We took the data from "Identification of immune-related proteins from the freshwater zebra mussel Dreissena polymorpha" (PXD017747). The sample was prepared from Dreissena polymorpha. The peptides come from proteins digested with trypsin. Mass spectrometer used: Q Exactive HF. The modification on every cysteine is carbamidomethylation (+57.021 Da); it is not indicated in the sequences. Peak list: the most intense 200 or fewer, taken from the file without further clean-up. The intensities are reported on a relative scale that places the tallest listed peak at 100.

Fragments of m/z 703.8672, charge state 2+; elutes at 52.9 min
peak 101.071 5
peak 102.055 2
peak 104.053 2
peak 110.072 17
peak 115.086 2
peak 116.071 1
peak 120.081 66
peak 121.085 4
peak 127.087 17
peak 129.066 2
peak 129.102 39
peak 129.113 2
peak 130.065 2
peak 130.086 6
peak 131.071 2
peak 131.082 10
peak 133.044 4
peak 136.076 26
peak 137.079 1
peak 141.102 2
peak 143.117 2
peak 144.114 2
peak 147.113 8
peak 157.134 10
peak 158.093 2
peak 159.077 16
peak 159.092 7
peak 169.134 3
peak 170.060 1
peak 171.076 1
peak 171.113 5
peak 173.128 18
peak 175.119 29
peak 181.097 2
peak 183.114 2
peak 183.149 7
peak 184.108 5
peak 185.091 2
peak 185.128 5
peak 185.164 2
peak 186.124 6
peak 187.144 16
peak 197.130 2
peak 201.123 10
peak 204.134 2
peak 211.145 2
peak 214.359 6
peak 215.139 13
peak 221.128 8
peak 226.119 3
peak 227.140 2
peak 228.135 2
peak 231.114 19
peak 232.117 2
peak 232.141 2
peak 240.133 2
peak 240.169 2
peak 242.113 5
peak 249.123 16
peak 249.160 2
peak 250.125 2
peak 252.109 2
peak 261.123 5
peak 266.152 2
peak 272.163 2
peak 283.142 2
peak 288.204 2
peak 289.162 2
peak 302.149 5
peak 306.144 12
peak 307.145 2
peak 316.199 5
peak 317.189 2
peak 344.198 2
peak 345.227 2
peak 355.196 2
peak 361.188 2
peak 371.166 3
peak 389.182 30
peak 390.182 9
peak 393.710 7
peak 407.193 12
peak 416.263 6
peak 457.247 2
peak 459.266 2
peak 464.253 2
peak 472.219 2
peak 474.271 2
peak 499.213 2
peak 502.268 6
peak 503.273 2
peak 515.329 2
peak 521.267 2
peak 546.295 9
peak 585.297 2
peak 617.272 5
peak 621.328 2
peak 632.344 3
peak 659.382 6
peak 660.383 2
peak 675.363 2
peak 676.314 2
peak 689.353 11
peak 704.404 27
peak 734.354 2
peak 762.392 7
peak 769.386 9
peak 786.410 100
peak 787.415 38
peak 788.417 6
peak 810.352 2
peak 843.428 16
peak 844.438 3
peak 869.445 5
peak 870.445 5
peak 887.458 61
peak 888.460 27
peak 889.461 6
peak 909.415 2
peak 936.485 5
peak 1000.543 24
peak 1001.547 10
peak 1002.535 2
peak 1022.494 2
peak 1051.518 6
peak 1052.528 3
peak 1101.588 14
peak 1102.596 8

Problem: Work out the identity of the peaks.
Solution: y1 +R at 175.119 | y2 +I at 288.204 | y3 +Q at 416.263 | y5 +SE at 632.344 | y6 +G at 689.353 | y7 +P at 786.410 | y7^2 at 393.710 | y8 +T at 887.458 | y9 +I at 1000.543 | y10 +T at 1101.588 | b2 +SA at 159.077 | b3 +F at 306.144 | b4 +T at 407.193 | b6 +IT at 621.328 | y1-NH3 at 158.093 | y7-NH3 at 769.386 | y8-H2O at 869.445 | b4-H2O at 389.182 | b5-H2O at 502.268 | a2 at 131.082 | int TI-CO at 187.144 | int TI-H2O at 197.130 | int TI at 215.139 | int FT-CO at 221.128 | int FT-H2O at 231.114 | int PGS at 242.113 | int FT at 249.123 | int PGSEQ at 499.213 | immonium Q at 101.071 | immonium E at 102.055 | immonium F at 120.081 | immonium R at 129.113 | immonium F 13C at 121.085 | int FT-H2O 13C at 232.117 | int FT 13C at 250.125 | b3 13C at 307.145 | b4-H2O 13C at 390.182 | b5-H2O 13C at 503.273 | y7 13C at 787.415 | y7 13C2 at 788.417 | y8-H2O 13C at 870.445 | y8 13C at 888.460 | y8 13C2 at 889.461 | y9 13C at 1001.547 | y10 13C at 1102.596

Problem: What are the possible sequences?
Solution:
#1 SAFTITPGSEQIR (prob. 0.99)

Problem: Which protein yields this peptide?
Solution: Aconitate hydratase, mitochondrial (DPMN_035060, A0A9D4RML8), residues 439 to 451; it is shared, with other genes numbering 1.

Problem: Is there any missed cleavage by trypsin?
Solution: Zero missed sites.